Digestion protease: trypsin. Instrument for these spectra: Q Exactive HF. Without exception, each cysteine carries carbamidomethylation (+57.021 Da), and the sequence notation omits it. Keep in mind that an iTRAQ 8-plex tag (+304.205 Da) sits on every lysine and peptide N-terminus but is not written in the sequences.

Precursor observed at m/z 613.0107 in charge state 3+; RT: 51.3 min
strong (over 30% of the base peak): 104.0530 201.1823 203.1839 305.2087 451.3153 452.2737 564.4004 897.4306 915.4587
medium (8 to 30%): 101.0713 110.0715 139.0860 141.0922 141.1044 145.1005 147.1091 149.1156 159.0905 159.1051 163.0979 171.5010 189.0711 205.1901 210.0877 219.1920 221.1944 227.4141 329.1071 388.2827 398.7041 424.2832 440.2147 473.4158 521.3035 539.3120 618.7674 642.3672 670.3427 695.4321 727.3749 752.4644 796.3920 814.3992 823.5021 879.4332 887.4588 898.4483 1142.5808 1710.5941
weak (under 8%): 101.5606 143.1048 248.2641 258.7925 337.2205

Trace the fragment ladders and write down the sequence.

Converting the precursor at m/z 613.0107 (3+) to neutral mass gives 1836.010 Da.

For the y series, read from the C-terminus and start from water plus a proton (19.018):
y1 451.3153: +432.2975 = K(+304.21)
y2 564.4004: +113.0851 = L/I
y3 695.4321: +131.0317 = M
y4 752.4644: +57.0323 = G
y5 823.5021: +71.0377 = A
What remains between the final y ion and the whole peptide (MH+)? 1013.52 = an unassigned stretch

b ladder, starting at 1.007 for a proton, read from the N-terminus:
b1 452.2737: +451.2664 = F with the terminal +304.21
b2 539.3120: +87.0383 = S
b3 670.3427: +131.0307 = M
b4 727.3749: +57.0322 = G
b5 814.3992: +87.0243 = S
b6 915.4587: +101.0595 = T
b? 1142.5808: +227.1221 = a gap, perhaps A + R, or L/I + N, or Q + V
Subtract the last b ion from the whole peptide (MH+, less water): 676.43 = an unassigned stretch

Joining the ladders at b 915.4587 and y 823.5021: 99.06 = V

The peptide matched here is FSMGSTVAGMLK; its mass is calculated as 1836.010 Da. The ladders do not distinguish L from I.

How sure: 0.99
Assignments: 104.0530: imm(M); 424.2832: a1; 451.3153: y1; 452.2737: b1; 521.3035: b2-H2O; 539.3120: b2; 564.4004: y2; 642.3672: a3; 670.3427: b3; 695.4321: y3; 727.3749: b4; 752.4644: y4; 796.3920: b5-H2O; 814.3992: b5; 823.5021: y5; 887.4588: a6; 897.4306: b6-H2O; 915.4587: b6; 1142.5808: b9